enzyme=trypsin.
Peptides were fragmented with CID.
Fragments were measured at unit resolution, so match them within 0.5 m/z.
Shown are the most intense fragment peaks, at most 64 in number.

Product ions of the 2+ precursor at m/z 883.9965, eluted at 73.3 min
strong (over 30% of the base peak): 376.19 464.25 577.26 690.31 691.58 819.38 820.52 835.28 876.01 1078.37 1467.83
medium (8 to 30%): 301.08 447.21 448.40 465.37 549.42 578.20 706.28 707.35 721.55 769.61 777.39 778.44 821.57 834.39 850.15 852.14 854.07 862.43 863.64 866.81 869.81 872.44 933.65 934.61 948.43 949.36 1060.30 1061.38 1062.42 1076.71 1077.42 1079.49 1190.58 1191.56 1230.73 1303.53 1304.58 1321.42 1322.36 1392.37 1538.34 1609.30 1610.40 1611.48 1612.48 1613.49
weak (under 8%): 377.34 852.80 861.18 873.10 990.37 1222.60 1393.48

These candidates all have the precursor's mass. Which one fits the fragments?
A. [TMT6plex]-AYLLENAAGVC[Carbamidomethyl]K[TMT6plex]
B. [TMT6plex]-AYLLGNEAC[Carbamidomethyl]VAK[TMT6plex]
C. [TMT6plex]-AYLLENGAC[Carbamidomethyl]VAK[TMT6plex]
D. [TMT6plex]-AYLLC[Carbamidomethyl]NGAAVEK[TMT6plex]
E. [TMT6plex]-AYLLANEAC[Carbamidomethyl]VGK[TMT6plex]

Answer: C

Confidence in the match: 0.99
What each peak is:
b1 301.08
y1 376.19
y1 isotope 377.34
y2 447.21
b2 464.25
b2 isotope 465.37
a3 549.42
b3 577.26
b3 isotope 578.20
b4 690.31
y4 706.28
y4 isotope 707.35
y5 777.39
b5 819.38
y6 834.39
y7 948.43
b7 990.37
b8 1061.38
y8 1077.42
y9 1190.58
b10-17 or y10 1303.53